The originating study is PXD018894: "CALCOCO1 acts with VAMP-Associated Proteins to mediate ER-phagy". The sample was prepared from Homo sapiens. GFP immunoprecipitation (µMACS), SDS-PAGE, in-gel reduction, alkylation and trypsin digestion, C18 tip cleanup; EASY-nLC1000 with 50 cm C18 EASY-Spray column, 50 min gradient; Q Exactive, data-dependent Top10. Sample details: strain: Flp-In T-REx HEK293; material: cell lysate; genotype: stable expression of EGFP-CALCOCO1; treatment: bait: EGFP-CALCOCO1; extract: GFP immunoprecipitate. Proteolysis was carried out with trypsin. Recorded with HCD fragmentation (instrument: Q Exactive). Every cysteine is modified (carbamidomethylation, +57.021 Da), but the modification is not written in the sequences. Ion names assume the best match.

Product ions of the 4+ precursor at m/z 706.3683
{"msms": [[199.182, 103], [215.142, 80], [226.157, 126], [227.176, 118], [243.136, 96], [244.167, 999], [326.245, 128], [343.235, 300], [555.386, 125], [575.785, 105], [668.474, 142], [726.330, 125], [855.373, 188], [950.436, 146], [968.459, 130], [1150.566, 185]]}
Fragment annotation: y(2) = 244.167, y(3) = 343.235, y(5) = 555.386, y(6) = 668.474, b(6) = 726.330, b(7) = 855.373, b(8) = 968.459, y(2)-18 = 226.157, b(8)-18 = 950.436, b(10)-18 = 1150.566, b(10)-18^2+ = 575.785, internal IL-28 = 199.182, internal TL = 215.142, internal IL = 227.176, internal EL = 243.136, internal LLV = 326.245
Matches:
1) EPRPMDELVTLEEADGGSDILLVVPK [probable]
PTMs: none
Formula: C123H204N30O43S
Monoisotopic mass: 2821.4419 Da
Matched intensity: 100%
Cleavages seen: 7 of 25
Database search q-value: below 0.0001
Neutral mass: 2821.444 Da
Residues the ladder does not order: E1-D6, V9-I20, L22-V23, P25-K26